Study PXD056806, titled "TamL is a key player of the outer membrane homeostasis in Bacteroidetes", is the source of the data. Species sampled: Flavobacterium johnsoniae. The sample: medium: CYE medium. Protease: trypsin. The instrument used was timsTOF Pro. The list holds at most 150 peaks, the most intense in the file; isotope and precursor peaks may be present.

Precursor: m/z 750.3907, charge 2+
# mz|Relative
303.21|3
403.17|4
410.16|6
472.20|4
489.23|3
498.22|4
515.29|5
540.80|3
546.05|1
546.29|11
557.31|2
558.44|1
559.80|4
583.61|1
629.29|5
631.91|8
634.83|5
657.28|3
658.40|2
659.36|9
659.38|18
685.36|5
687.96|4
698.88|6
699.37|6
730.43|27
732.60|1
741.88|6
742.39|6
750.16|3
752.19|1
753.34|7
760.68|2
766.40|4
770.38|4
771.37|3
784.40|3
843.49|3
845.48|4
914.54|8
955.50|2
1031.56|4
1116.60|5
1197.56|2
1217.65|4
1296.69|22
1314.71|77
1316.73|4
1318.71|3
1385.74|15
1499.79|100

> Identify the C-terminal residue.
Lysine, K.

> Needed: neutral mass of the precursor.
It comes to 1498.767 Da, via (m/z − 1.00728) × 2.

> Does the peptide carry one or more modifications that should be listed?
No, nothing to report.

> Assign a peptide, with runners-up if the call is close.
* NAPTSDALALENRK	99%

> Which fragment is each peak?
  303.21 y2
  472.20 internal PTSDA
  515.29 y9++
  546.29 y4
  629.29 a7
  657.28 b7
  659.38 y5
  730.43 y6
  741.88 parent-NH3++
  742.39 parent-NH3++ iso1
  753.34 b8-NH3
  770.38 b8
  843.49 y7
  914.54 y8
  1116.60 y10
  1197.56 b12
  1217.65 y11
  1296.69 y12-H2O
  1314.71 y12
  1385.74 y13
  1499.79 parent

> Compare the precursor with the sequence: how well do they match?
The calculated m/z equals 750.3943; accordingly, the error equals -4.7 ppm.

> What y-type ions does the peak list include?
y2, y4, y5, y6, y7, y8, y9, y10, y11, y12 and y13.